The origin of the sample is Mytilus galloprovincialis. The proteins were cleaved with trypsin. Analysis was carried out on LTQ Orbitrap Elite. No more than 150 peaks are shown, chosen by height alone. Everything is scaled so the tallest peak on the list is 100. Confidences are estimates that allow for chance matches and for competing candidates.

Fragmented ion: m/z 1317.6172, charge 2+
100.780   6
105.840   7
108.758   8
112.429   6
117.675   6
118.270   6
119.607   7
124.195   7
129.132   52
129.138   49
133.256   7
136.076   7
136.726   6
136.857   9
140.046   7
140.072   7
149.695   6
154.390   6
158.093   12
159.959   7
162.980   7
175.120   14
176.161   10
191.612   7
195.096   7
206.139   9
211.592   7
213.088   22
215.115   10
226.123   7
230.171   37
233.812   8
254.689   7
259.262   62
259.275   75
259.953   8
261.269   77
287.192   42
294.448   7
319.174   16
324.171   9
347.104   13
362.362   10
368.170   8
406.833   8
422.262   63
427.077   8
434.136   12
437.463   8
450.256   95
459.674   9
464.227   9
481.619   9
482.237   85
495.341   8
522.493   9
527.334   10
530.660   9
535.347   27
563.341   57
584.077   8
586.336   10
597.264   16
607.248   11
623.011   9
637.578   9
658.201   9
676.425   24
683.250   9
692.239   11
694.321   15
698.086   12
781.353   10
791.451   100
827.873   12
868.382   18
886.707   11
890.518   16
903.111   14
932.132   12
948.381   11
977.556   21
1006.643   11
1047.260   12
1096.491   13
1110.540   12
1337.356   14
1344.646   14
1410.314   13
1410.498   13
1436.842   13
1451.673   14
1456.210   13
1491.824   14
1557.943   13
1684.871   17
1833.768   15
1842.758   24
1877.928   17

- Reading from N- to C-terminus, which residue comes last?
  Arginine, i.e. R.

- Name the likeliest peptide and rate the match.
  {"[TMT6plex]-GYILDVSQSC[Carbamidomethyl]GEVESSPDYSGR": "99%"}

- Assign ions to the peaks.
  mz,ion
129.132,tag reporter
129.138,tag reporter
136.076,imm(Y)
158.093,y1-NH3
175.120,y1
213.088,int PD
215.115,y2-NH3
230.171,intact tag
287.192,b1
319.174,y3
347.104,int C[Carbamidomethyl]GE
422.262,a2
434.136,int SC[Carbamidomethyl]GE
450.256,b2
464.227,y4-H2O
482.237,y4
535.347,a3
563.341,b3
597.264,y5
676.425,b4
694.321,y6
781.353,y7
791.451,b5
868.382,y8
890.518,b6
977.556,b7
1096.491,y10

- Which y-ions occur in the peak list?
  y1, y3, y4, y5, y6, y7, y8 and y10.

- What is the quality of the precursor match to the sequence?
  The computed m/z is 1317.6132; the error is therefore +3.0 ppm.